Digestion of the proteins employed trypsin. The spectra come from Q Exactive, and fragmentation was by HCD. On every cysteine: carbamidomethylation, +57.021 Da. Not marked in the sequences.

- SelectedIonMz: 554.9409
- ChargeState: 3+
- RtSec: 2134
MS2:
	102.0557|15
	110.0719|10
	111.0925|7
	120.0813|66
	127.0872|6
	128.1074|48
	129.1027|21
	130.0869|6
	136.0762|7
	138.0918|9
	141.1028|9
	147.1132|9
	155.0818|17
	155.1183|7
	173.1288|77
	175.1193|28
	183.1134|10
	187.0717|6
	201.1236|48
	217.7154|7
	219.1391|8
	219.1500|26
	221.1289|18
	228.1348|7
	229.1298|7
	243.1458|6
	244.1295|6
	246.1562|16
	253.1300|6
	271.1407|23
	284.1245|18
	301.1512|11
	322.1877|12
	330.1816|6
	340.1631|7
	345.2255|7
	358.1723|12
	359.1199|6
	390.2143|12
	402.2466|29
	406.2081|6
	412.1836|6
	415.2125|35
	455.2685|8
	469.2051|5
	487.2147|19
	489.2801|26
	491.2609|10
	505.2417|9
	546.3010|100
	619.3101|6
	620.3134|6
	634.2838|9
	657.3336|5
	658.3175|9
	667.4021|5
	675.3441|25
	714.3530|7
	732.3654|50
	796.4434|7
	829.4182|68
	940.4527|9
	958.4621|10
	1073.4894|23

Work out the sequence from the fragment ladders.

The precursor has m/z 554.9409 and charge 3+, which gives a neutral mass of 1661.801 Da.

y ladder as read from the C-terminus, with water plus a proton (19.018) as the base:
y1 175.1193: +156.1015 = R
y2 246.1562: +71.0369 = A
y3 345.2255: +99.0693 = V
y4 402.2466: +57.0211 = G
y5 489.2801: +87.0335 = S
y6 546.3010: +57.0209 = G
y7 675.3441: +129.0431 = E
y8 732.3654: +57.0213 = G
y9 829.4182: +97.0528 = P
y10 958.4621: +129.0439 = E
y11 1073.4894: +115.0273 = D
Taking the last y ion from MH+ leaves 589.32 = a gap that this step does not resolve

So far the sequence reads [gap 589.32]DEPGEGSGVAR, with masses in place of the unread parts.

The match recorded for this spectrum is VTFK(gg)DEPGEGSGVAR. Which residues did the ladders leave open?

589.32 = VTFK(gg) (calculated 589.322)
The whole peptide comes to 1661.801 Da, against 1661.801 measured.

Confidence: 99%
Peaks accounted for: y1 +R at 175.12, y2 +A at 246.16, y3 +V at 345.23, y4 +G at 402.25, y5 +S at 489.28, y6 +G at 546.30, y7 +E at 675.34, y8 +G at 732.37, y9 +P at 829.42, y9²⁺ at 415.21, y10 +E at 958.46, y11 +D at 1073.49, y12²⁺ +K(gg) at 658.32, b2 +VT at 201.12, y2-NH3 at 229.13, y7-H2O at 657.33, y8-H2O at 714.35, y8-NH3²⁺ at 358.17, y9-H2O²⁺ at 406.21, y10-H2O at 940.45, b2-H2O at 183.11, b3-H2O at 330.18, a2 at 173.13, internal PG-CO at 127.09, internal PG at 155.08, internal GE at 187.07, internal GVA at 228.13, internal SGV at 244.13, internal EPG at 284.12, internal GSGV at 301.15, internal FK(gg) at 390.21, internal K(gg)DE-H2O at 469.21, internal K(gg)DE at 487.21, internal TFK(gg) at 491.26, internal FK(gg)D at 505.24, internal FK(gg)DE at 634.28, imm E at 102.06, imm F at 120.08